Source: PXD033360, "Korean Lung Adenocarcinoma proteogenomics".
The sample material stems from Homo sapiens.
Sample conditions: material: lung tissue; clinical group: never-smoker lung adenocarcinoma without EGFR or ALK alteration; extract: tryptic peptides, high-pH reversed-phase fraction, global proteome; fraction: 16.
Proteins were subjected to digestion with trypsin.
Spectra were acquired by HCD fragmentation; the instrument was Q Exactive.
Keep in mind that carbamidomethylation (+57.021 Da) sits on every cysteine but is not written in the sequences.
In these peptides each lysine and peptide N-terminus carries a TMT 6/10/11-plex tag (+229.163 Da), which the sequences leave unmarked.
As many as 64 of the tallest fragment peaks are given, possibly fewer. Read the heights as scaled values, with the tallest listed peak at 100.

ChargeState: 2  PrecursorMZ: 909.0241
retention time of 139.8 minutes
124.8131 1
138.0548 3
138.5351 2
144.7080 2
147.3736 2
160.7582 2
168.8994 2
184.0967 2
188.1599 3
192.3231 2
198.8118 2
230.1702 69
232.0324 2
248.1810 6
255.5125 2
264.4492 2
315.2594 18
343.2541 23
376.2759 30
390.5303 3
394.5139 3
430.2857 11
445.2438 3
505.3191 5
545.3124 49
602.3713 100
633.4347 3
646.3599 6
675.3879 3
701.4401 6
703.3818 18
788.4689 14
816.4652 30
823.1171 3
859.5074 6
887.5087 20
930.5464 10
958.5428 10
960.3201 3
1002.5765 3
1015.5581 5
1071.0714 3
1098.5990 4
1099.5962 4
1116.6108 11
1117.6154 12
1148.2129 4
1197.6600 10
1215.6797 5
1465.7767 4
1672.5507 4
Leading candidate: ISDTGLAAGTVPEK [0.99]
Theoretical neutral mass: 1816.0348 Da
Error: -0.6 ppm
Intensity explained: 87%
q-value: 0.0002
Species: Homo sapiens
Measured neutral mass: 1816.034 Da
Peak annotations:
124.8131 1 [n/a]
138.0548 3 [n/a]
138.5351 2 [n/a]
144.7080 2 [n/a]
147.3736 2 [n/a]
160.7582 2 [n/a]
168.8994 2 [n/a]
184.0967 2 [n/a]
188.1599 3 [n/a]
192.3231 2 [n/a]
198.8118 2 [n/a]
230.1702 69 [intact tag]
232.0324 2 [n/a]
248.1810 6 [n/a]
255.5125 2 [n/a]
264.4492 2 [n/a]
315.2594 18 [a1]
343.2541 23 [b1]
376.2759 30 [y1]
390.5303 3 [n/a]
394.5139 3 [n/a]
430.2857 11 [b2]
445.2438 3 [n/a]
505.3191 5 [y2]
545.3124 49 [b3]
602.3713 100 [y3]
633.4347 3 [n/a]
646.3599 6 [b4]
675.3879 3 [a5]
701.4401 6 [y4]
703.3818 18 [b5]
788.4689 14 [a6]
816.4652 30 [b6]
823.1171 3 [n/a]
859.5074 6 [y6]
887.5087 20 [b7]
930.5464 10 [y7]
958.5428 10 [b8]
960.3201 3 [n/a]
1002.5765 3 [n/a]
1015.5581 5 [b9]
1071.0714 3 [n/a]
1098.5990 4 [b10-H2O]
1099.5962 4 [b10-H2O 13C]
1116.6108 11 [b10]
1117.6154 12 [b10 13C]
1148.2129 4 [n/a]
1197.6600 10 [b11-H2O]
1215.6797 5 [b11]
1465.7767 4 [n/a]
1672.5507 4 [n/a]